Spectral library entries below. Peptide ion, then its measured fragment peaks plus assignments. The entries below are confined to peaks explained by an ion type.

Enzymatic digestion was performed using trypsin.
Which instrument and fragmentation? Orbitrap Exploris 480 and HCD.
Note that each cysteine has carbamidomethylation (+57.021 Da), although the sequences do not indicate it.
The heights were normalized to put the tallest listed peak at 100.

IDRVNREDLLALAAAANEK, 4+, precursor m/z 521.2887
775.936 <8> (b14^2+)
740.419 <30> (b13^2+)
704.897 <53> (b12^2+)
674.346 <43> (y7)
648.357 <100> (b11^2+)
612.836 <27> (b10^2+)
603.309 <63> (y6)
556.297 <11> (b9^2+)
532.272 <53> (y5)
499.751 <14> (b8^2+)
461.235 <35> (y4)
390.198 <9> (y3)
373.170 <6> (y3-17)
276.155 <7> (y2)
244.094 <5> (internal NE)
229.119 <6> (b2)
201.123 <9> (a2)
185.129 <11> (internal LA)
157.133 <10> (internal LA-28)
147.113 <12> (y1)
143.081 <15> (internal AA)
130.086 <6> (y1-17)
129.102 <16> (y1-18)
115.086 <21> (internal AA-28)
102.055 <6> (imm. E)
Certainty: firm, 99%

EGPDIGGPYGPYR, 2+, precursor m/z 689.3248
1191.576 <2> (y11)
1094.526 <6> (y10)
979.497 <12> (y9)
866.413 <100> (y8)
809.393 <22> (y7)
752.371 <14> (y6)
655.321 <1> (y5)
624.803 <2> (y12^2+)
608.264 <2> (b7-18)
596.292 <10> (y11^2+)
551.245 <3> (b6-18)
512.234 <5> (b5)
494.224 <3> (b5-18)
492.255 <7> (y4)
484.240 <9> (a5)
435.235 <3> (y3)
399.150 <6> (b4)
383.192 <2> (internal GPDI)
381.139 <29> (b4-18)
338.181 <2> (y2)
326.170 <3> (internal PDI)
270.108 <4> (internal GPD)
266.113 <10> (b3-18)
213.087 <11> (internal PD)
175.119 <5> (y1)
136.076 <4> (imm. Y)
Certainty: firm, 99%